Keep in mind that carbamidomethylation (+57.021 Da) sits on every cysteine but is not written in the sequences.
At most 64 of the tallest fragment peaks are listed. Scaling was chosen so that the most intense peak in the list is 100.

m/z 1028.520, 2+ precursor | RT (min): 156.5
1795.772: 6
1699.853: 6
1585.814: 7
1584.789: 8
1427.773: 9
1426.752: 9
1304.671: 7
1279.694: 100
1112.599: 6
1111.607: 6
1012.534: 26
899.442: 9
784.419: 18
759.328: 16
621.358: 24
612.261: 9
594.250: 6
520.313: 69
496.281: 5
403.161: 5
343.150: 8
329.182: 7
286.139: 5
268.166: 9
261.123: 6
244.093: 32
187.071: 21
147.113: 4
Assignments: 147.11 is y1 +K, 520.31 is y4 +PYL, 621.36 is y5 +T, 784.42 is y6 +Y, 899.44 is y7 +D, 1012.53 is y8 +I, 1111.61 is y9 +V, 1279.69 is y11 +PA, 1426.75 is y12 +F, 1699.85 is y15 +DGT, 187.07 is b2 +GE, 244.09 is b3 +G, 612.26 is b7-H2O, 759.33 is b8-H2O, 261.12 is int(PY), 268.17 is int(PAV), 286.14 is int(GLD)
Assignment: GEGLDGTFPAVIDYTPYLK
Match probability: 99%
Formula: C96H142N20O30
Backbone bonds with an ion: 12 of 18
From protein: RUN domain-containing protein 3B (Rundc3b, Q6PDC0)
Position in protein: 189-207
Measured neutral mass: 2055.025 Da

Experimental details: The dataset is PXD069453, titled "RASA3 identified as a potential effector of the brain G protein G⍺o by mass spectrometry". Sampled organism(s): Mus musculus. The study asks whether activated Gαo directly binds effector proteins in the brain. Gαo complexes were immunopurified from mouse brain lysates pretreated with GDP or GTPγS, with control IgG immunoprecipitations as negative controls, in triplicate, and analysed by LC-MS/MS to find proteins enriched with active Gαo. Experimental condition: material: whole brain lysate immunoprecipitate; treatment: anti-Gαo IP, GTPγS; dose: 100 µM nucleotide; extract: gel plug in-gel tryptic digest. Cleavage enzyme: trypsin. Analysis was carried out on Q Exactive Plus.